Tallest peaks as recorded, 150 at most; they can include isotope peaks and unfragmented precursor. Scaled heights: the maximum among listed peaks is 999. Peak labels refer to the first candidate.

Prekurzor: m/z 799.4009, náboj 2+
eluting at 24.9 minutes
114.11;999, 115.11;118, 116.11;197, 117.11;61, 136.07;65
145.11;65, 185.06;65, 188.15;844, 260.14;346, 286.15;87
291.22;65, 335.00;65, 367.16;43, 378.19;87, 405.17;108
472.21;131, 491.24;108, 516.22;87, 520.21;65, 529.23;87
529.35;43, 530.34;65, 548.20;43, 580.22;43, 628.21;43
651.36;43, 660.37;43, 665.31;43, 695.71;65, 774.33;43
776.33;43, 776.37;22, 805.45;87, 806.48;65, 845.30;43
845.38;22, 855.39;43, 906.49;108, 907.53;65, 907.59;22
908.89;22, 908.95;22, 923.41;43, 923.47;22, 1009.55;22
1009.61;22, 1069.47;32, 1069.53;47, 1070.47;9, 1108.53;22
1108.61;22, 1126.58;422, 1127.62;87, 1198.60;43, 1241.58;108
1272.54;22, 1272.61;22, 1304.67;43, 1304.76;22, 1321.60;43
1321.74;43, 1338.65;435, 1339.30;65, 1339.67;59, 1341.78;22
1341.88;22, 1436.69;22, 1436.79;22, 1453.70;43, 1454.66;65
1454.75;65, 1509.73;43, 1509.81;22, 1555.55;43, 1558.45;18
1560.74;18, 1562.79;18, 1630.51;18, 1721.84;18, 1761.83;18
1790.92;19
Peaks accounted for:
  529.35 y4
  805.45 y6
  906.49 y7
  1126.58 y9
  1338.65 y11
  260.14 b1
  472.21 b3
  529.23 b4
  1069.47 b8
  286.15 y2-NH3
  491.24 internal TFEL
  114.11 tag reporter
  115.11 tag reporter
  116.11 tag reporter
  117.11 tag reporter
  1070.47 b8 iso1
Candidate peptides: {"[iTRAQ4plex]-DPDGYTFELIQR": 0.99}
PTMs: an iTRAQ 4-plex tag on the N-terminus; Theoretical neutral mass: 1596.7906 Da; Precursor error: -2.1 ppm; Share of listed intensity explained: 48%; Backbone bonds with an ion: 6 of 11; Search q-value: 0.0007; Species: Corchorus olitorius; Observed mass: 1596.787 Da; Residues the ladder does not order: P2-D3, F7-E8, L9-R12

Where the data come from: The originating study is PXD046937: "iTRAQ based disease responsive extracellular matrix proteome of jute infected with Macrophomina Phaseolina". organism=Corchorus olitorius. Experimental condition: run type: fraction series; material: seedling extracellular matrix; extract: CaCl2-extracted cell wall proteins; itraq mix: uninfected control (114), Macrophomina phaseolina infected 24 h (115), 48 h (116), 96 h (117); fraction: SCX fraction 4. Digest: trypsin. The instrument used was TripleTOF 6600.